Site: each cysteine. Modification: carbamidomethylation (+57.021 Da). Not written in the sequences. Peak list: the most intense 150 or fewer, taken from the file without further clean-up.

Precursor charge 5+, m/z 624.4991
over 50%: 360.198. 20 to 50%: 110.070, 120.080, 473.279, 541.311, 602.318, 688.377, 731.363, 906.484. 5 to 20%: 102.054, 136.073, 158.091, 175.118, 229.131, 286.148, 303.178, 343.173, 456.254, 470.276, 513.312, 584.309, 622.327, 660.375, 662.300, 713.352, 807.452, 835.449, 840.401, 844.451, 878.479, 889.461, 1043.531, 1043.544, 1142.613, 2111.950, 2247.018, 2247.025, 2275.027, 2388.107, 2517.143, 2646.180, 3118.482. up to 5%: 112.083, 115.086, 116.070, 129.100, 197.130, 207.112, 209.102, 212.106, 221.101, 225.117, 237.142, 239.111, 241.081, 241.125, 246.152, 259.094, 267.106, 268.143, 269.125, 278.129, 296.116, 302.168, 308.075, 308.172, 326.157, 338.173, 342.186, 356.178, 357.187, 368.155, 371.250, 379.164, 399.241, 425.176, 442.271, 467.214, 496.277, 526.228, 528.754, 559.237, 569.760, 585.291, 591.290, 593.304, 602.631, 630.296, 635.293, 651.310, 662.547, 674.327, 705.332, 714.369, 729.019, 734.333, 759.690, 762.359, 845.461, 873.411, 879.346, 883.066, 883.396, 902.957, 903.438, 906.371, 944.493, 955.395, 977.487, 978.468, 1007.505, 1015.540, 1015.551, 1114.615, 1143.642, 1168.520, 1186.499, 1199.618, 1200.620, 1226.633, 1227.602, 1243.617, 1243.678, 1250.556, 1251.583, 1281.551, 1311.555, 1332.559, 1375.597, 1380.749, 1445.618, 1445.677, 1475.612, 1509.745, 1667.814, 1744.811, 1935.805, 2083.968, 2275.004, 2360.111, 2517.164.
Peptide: REIAAFFAHVTHETGHM[Oxidation]CYIEEIGGAR - firm
Modified residues: oxidation on M17 | Elemental formula: C136H204N40O41S2 | Calculated monoisotopic mass: 3117.4549 Da | Bonds covered: 23 of 26 | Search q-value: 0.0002
Explained peaks: 175.118 (y1); 246.152 (y2); 303.178 (y3); 360.198 (y4); 473.279 (y5); 237.142 (y5 2+); 602.318 (y6); 731.363 (y7); 844.451 (y8); 1007.505 (y9); 286.148 (b2); 399.241 (b3); 470.276 (b4); 541.311 (b5); 688.377 (b6); 835.449 (b7); 906.484 (b8); 1043.544 (b9); 1142.613 (b10); 1243.678 (b11); 622.327 (b11 2+); 1509.745 (b13); 1667.814 (b15); 902.957 (b16 2+); 651.310 (b17 3+); 2111.950 (b18); 2275.027 (b19); 2388.107 (b20); 2517.143 (b21); 2646.180 (b22); 158.091 (y1-NH3); 229.131 (y2-NH3); 342.186 (y4-H2O); 343.173 (y4-NH3); 456.254 (y5-NH3); 584.309 (y6-H2O); 585.291 (y6-NH3); 713.352 (y7-H2O); 357.187 (y7-H2O 2+); 268.143 (b2-H2O); 269.125 (b2-NH3); 889.461 (b8-NH3); 1226.633 (b11-NH3); 1250.556 (b21-NH3 2+); 513.312 (a5); 807.452 (a7); 1015.551 (a9); 1114.615 (a10); 2083.968 (a18); 2247.018 (a19); 2360.111 (a20); 209.102 (AH internal); 221.101 (TH-H2O internal); 239.111 (TH internal); 241.081 (EE-H2O internal); 259.094 (EE internal); 308.075 (M[Oxidation]C internal); 308.172 (AHV internal); 368.155 (THE internal); 425.176 (HETG internal); 102.054 (imm. E); 110.070 (imm. H); 120.080 (imm. F); 136.073 (imm. Y); 845.461 (y8 13C)

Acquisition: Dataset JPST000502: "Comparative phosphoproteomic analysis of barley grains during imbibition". Sample details: organism: Hordeum vulgare; strain: Golden Promise; material: embryo; extract: phosphopeptide enrichment (HAMMOC, titania). The protease here was trypsin. Source instrument: TripleTOF 5600.